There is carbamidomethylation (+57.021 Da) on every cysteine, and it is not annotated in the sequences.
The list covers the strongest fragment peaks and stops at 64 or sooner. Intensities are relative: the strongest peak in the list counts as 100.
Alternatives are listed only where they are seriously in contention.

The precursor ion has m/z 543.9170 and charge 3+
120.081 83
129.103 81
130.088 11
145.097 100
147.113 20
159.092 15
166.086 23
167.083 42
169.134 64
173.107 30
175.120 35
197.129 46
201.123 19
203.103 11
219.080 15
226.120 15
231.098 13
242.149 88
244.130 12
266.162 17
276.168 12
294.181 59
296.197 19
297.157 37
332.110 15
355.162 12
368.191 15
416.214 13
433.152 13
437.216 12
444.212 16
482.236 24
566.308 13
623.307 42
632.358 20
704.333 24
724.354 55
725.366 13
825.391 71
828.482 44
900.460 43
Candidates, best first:
1. TADGVTEMTTDDVFK	99%
Chemical formula: C68H108N16O28S
Calculated mass: 1628.7240 Da
Precursor error: +3.2 ppm
Explained intensity: 47%
Bonds covered: 7 of 14
Protein: Glutathione-dependent peroxiredoxin (BruAb1_0500, Q57EP3)
Observed mass: 1628.729 Da
Interpreted peaks: imm(F) at 120.08, y1-H2O at 129.10, y1-NH3 at 130.09, a2 at 145.10, y1 at 147.11, y3²⁺ at 197.13, y2 at 294.18, internal TDD at 332.11, a5 at 416.21, b5 at 444.21, y5 at 623.31, y6 at 724.35, y7 at 825.39

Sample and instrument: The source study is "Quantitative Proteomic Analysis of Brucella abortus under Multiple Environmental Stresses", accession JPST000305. This sample is of Brucella abortus origin. Sample details: strain: 104-M; material: cells. Enzyme: trypsin. MS instrument: Q Exactive.